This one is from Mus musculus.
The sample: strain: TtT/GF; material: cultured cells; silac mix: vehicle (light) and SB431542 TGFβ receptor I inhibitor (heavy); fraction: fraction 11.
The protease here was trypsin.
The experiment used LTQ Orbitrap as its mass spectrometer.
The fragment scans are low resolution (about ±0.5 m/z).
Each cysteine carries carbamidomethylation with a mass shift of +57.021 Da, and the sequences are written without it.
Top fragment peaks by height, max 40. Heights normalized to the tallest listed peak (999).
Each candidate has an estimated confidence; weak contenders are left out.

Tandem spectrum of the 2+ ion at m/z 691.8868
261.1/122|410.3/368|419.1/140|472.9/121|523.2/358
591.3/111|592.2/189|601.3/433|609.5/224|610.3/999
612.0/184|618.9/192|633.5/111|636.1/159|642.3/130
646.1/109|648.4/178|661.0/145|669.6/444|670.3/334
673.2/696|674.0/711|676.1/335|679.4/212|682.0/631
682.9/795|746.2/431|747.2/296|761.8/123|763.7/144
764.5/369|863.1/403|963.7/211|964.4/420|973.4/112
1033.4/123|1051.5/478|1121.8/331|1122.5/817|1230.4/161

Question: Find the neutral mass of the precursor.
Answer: By the relation M = (m/z − 1.00728) × 2, M is 1381.759 Da.

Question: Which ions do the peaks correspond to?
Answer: 410.3 y4, 523.2 y5, 636.1 y6, 764.5 y7, 964.4 y9, 1051.5 y10, 1122.5 y11, 610.3 y12 2+, 261.1 b2, 419.1 b4, 973.4 b9, 1230.4 b12, 1033.4 y10-H2O, 682.9 precursor-H2O 2+

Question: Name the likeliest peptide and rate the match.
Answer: YPASTVQILGAEK[+6.0201]
Reliability: secure, 99%

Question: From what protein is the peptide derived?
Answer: Nucleolar protein 56 (Nop56, Q9D6Z1), residues 321 to 333.

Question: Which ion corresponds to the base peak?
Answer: Peak at m/z 610.3, assigned y12 2+: the last 12 residues (PASTVQILGAEK), charge 2+.

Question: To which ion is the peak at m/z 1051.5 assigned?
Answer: That peak, m/z 1051.5, is y10: the last 10 residues (STVQILGAEK), charge 1+.

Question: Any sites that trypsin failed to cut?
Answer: Zero missed sites.